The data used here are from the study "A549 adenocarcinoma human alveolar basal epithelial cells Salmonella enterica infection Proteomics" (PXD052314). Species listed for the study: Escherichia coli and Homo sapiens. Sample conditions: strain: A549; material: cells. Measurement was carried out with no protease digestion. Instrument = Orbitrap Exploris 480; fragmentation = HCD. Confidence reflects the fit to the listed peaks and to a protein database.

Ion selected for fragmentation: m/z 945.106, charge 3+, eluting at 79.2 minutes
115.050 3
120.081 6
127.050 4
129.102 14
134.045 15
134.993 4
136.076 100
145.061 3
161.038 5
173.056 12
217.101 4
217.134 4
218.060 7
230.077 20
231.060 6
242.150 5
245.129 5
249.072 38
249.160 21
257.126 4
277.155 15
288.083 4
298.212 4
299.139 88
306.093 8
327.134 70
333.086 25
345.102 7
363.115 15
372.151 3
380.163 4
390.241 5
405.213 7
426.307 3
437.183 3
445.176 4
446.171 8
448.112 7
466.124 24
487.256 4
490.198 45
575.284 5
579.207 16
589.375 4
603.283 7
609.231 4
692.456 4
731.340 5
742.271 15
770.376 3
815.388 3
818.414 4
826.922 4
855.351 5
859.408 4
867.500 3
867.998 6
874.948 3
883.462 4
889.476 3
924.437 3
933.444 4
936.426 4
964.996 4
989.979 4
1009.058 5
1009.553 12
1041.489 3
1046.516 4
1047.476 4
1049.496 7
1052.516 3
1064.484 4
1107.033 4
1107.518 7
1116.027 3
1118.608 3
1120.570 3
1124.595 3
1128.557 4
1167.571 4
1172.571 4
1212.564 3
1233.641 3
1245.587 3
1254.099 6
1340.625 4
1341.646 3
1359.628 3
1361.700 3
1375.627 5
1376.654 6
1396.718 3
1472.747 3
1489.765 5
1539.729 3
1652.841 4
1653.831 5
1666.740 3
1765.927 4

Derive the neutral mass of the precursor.
From (m/z − 1.00728) × 3 we get 2832.296 Da.

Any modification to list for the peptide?
No.

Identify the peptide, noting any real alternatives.
1. YYYIQQDTKGDYQKALLYLCGGDD	99%

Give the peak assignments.
* 115.050 = int(GG)
* 134.045 = y1
* 136.076 = immonium Y
* 145.061 = int(GD-CO)
* 161.038 = int(CG)
* 173.056 = int(GD)
* 217.101 = int(LC)
* 218.060 = int(CGG)
* 230.077 = int(GGD)
* 231.060 = y2-H2O
* 242.150 = int(IQ)
* 249.072 = y2
* 249.160 = int(YI-CO)
* 257.126 = int(QQ)
* 277.155 = int(YI)
* 288.083 = y3-H2O
* 298.212 = int(ALL)
* 299.139 = a2
* 306.093 = y3
* 327.134 = b2
* 333.086 = int(CGGD)
* 345.102 = y4-H2O
* 363.115 = y4
* 372.151 = int(QQD)
* 380.163 = int(YLC)
* 390.241 = int(LLY)
* 405.213 = int(YIQ)
* 426.307 = int(KALL)
* 437.183 = int(YLCG)
* 448.112 = y5-H2O
* 466.124 = y5
* 490.198 = b3
* 575.284 = y11-H2O(2+)
* 579.207 = y6
* 603.283 = b4
* 731.340 = b5
* 742.271 = y7
* 855.351 = y8
* 924.437 = b15-H2O(2+)
* 933.444 = b15(2+)
* 989.979 = b16(2+)
* 1046.516 = b17(2+)
* 1116.027 = y20(2+)
* 1167.571 = y11
* 1172.571 = y21(2+)
* 1245.587 = y22-NH3(2+)
* 1254.099 = y22(2+)
* 1375.627 = b11
* 1666.740 = b13

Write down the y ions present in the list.
y1, y2, y3, y4, y5, y6, y7, y8, y11, y20, y21 and y22.